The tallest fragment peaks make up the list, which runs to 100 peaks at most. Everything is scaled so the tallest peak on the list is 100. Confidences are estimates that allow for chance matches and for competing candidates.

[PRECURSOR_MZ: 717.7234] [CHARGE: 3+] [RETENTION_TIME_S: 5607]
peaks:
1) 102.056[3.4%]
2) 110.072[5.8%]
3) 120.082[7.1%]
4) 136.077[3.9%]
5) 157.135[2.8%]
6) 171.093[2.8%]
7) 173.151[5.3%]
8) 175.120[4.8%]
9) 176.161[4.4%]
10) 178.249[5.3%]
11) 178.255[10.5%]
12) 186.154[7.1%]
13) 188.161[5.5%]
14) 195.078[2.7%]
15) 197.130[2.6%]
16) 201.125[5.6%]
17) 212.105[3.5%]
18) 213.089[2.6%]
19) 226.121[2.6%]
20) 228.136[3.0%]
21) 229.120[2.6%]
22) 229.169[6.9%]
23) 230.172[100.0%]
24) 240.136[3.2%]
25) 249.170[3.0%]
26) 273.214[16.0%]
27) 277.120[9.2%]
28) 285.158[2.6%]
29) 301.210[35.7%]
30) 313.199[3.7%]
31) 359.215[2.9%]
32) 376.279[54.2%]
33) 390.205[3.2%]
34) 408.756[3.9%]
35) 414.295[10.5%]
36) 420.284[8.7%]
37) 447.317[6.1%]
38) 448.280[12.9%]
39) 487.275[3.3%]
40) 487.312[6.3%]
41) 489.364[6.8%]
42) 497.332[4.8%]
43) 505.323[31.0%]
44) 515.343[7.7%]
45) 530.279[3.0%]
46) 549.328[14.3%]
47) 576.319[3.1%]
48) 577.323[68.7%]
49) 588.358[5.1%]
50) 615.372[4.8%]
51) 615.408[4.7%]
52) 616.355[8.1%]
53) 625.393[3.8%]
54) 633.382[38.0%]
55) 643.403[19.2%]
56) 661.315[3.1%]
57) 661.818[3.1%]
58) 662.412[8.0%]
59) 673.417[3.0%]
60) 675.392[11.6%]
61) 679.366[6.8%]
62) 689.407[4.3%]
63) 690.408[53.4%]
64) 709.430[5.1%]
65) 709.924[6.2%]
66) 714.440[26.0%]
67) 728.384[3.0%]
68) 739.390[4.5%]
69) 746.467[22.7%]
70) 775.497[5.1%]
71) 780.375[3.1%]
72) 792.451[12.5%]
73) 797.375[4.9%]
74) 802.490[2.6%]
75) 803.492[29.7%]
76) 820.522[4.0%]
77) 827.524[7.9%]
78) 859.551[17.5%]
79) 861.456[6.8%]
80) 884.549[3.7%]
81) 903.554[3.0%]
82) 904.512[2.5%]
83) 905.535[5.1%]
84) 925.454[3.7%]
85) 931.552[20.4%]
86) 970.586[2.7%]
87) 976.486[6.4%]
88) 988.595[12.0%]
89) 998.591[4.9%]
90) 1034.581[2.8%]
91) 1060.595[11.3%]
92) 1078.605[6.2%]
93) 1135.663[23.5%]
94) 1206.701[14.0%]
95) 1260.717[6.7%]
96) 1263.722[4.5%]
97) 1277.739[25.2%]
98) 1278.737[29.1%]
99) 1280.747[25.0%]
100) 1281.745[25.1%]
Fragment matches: 102.056 is imm. E, 230.172 is whole tag, 273.214 is a1, 285.158 is int LGN, 301.210 is b1, 376.279 is y1, 414.295 is b2, 487.312 is y2-H2O, 497.332 is b3-H2O, 505.323 is y2, 515.343 is b3, 588.358 is y3-CH4SO, 615.408 is a4, 625.393 is b4-H2O, 643.403 is b4, 675.392 is y4-CH4SO, 714.440 is b5, 739.390 is y4, 827.524 is b6, 861.456 is y6-CH4SO, 884.549 is b7, 925.454 is y6, 976.486 is y7-CH4SO, 998.591 is b8
Matches:
1) (tmt)-ALTQALGNLDGESM(ox)EK(tmt) (99%)
PTMs: a TMT 6/10/11-plex tag on the N-terminus, oxidation on M14 and a TMT 6/10/11-plex tag on K16
Molecular formula: C85[13C]8H157N21[15N]2O32S
Error: +8.8 ppm
Share of listed intensity explained: 35%
Protein: Cobalamin B12-binding domain protein (Dhaf_1603, B8FPC7)
Residues: 5-20
Species: Desulfitobacterium hafniense
Observed mass: 2150.148 Da

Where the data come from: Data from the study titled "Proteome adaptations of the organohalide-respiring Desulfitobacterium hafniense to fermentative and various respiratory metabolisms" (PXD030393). This sample is of Desulfitobacterium hafniense DCB-2 origin. Experimental condition: strain: DCB-2; material: cells; extract: OFF-Gel peptide fraction; fraction: 01. Cleavage enzyme: trypsin. Tandem mass spectra were obtained on Orbitrap Fusion Lumos by means of HCD fragmentation.